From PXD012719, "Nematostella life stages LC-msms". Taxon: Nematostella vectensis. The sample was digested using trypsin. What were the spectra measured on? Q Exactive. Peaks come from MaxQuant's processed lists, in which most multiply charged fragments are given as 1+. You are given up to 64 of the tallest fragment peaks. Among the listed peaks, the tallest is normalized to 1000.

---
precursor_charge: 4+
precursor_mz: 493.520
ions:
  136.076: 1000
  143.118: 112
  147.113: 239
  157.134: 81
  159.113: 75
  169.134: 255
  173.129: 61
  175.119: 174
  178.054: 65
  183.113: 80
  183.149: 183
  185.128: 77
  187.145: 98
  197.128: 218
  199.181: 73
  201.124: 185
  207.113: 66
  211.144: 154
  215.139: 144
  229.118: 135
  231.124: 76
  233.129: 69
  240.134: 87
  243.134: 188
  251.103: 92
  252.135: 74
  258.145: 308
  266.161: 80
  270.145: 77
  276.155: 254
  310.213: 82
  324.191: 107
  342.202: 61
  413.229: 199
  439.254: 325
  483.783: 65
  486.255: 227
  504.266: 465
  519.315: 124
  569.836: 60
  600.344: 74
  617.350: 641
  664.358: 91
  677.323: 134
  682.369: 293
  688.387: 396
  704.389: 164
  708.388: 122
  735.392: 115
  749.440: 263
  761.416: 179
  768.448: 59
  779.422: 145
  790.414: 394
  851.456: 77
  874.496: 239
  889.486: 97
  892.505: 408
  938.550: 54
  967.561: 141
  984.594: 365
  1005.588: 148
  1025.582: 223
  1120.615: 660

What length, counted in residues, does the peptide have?
The peptide has 17 residues.

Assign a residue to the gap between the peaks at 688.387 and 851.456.
Subtraction gives 163.069, which matches the residue mass of tyrosine (Y) (163.063).

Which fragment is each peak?
y1 147.113
y2 276.155
y4 504.266
y5 617.350
y6 688.387
y7 851.456
b2 266.161
b3 413.229
b6 682.369
b7 779.422
b8 892.505
b9 1005.588
b10 1120.615
y2-H2O 258.145
y4-H2O 486.255
b6-H2O 664.358
b7-H2O 761.416
b8-H2O 874.496
b14-NH3²⁺ 790.414
int(AL-CO) 157.134
int(PL-CO) 183.149
int(AL) 185.128
int(LD-CO) 201.124
int(PL) 211.144
int(LE-CO) 215.139
int(LD) 229.118
int(LE) 243.134
int(PAT-H2O) 252.135
int(PAT) 270.145
int(LLD) 342.202
int(PLLD) 439.254
immonium Y 136.076

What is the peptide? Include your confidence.
KHFPATPLLDYALEVEK 0.99